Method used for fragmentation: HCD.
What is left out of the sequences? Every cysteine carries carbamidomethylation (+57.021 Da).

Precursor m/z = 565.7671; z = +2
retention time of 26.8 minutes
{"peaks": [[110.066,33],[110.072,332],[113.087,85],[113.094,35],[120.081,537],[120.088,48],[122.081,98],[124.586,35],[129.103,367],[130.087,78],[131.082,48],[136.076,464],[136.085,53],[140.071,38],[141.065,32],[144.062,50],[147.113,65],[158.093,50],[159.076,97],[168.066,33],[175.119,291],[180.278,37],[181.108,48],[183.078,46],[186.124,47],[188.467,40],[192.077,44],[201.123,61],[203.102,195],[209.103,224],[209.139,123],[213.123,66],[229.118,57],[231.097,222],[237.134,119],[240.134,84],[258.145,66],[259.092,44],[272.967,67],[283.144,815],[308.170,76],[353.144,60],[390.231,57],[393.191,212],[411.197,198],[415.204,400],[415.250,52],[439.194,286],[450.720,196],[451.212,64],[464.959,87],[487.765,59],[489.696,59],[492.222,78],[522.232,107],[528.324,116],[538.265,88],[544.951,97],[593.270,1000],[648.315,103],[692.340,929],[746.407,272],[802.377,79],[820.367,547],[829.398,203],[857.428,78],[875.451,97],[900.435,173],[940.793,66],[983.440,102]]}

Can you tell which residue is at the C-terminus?
R, that is, arginine.

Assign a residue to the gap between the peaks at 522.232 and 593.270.
The step is 71.038; alanine (A) has residue mass 71.037 and matches it.

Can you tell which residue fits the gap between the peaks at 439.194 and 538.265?
A difference of 99.071 is observed; it matches valine (V), residue mass 99.068.

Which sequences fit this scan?
1. TEAHVAESMR - very high

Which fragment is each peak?
110.072 is imm(H) | 158.093 is y1-NH3 | 175.119 is y1 | 181.108 is int AH-CO | 203.102 is a2 | 209.103 is int AH | 209.139 is int HV-CO | 231.097 is b2 | 237.134 is int HV | 308.170 is int AHV | 393.191 is y3 | 411.197 is a4 | 415.204 is y7++ | 439.194 is b4 | 450.720 is y8++ | 522.232 is y4 | 538.265 is b5 | 593.270 is y5 | 692.340 is y6 | 829.398 is y7 | 900.435 is y8